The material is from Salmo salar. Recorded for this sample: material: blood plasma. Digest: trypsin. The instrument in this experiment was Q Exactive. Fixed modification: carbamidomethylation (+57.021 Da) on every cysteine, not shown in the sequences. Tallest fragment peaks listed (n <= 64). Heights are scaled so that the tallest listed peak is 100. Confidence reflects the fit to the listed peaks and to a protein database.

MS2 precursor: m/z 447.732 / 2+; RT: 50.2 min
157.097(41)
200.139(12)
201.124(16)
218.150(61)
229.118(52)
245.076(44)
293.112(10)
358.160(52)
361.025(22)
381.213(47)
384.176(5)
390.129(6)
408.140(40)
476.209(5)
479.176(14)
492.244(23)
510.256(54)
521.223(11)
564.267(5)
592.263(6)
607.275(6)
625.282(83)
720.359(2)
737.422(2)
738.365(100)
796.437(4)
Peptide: GVLDEYAK, 99%
Calculated monoisotopic mass: 893.4494 Da
Explained intensity: 93%
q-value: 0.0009
From protein: Plasminogen (plg, A0A1S3S8H0)
Position in protein: 19-26
Protein's organism: Salmo salar
Specificity: one end was not made by the enzyme
Order not shown by the fragments: G1-V2, A7-K8
Fragment ions: {"y(6)": 738.365, "y(5)": 625.282, "y(2)": 218.150, "y(4)": 510.256, "int(LD)": 229.118, "int(LDE)": 358.160, "y(3)": 381.213, "int(DE)": 245.076, "b(2)": 157.097, "int(DEY)": 408.140, "y(4)-H2O": 492.244, "y(2)-NH3": 201.124, "int(DEYA)": 479.176, "y(2)-H2O": 200.139, "int(LDEY)": 521.223, "int(EY)": 293.112, "int(DEY-H2O)": 390.129, "y(5)-H2O": 607.275, "y(6)-H2O": 720.359}